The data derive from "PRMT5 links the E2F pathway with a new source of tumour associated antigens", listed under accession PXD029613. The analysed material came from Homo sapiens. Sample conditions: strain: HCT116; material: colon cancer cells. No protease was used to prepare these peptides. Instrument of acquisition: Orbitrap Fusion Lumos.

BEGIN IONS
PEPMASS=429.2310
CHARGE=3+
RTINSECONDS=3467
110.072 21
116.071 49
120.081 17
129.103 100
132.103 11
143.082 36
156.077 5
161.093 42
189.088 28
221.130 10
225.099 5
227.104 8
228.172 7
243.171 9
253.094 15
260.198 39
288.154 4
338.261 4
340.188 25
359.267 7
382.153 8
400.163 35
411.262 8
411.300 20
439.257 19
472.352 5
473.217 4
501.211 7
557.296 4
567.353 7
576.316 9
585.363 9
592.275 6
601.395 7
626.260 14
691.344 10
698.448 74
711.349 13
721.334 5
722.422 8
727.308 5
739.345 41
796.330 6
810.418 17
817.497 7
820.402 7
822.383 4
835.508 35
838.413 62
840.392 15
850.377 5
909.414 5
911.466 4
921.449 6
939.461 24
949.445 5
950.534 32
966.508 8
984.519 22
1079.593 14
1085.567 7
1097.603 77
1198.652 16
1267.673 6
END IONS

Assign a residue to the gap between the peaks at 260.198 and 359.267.
Measured gap 99.069 versus residue mass 99.068: a match to valine (V).

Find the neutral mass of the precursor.
The value is 1284.671 Da, the product of (m/z − 1.00728) and 3.

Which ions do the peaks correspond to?
y1 at 132.103, y2 at 260.198, y3 at 359.267, y4 at 472.352, y5 at 601.395, y6 at 698.448, y7 at 835.508, y8 at 950.534, y9 at 1097.603, y10 at 1198.652, b2 at 189.088, y2-NH3 at 243.171, y7-H2O at 817.497, y9-H2O at 1079.593, b7-H2O at 796.330, b8-H2O at 909.414, a2 at 161.093, internal-PEL at 340.188, internal-FDH at 400.163, internal-PELV at 439.257, internal-TFDH at 501.211, internal-PELVK at 567.353, imm H at 110.072, imm F at 120.081

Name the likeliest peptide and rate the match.
STFDHPELVKL
ID confidence: 0.99
Alternatives: -

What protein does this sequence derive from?
T-complex protein 1 subunit beta (CCT2, P78371), residues 333 to 343.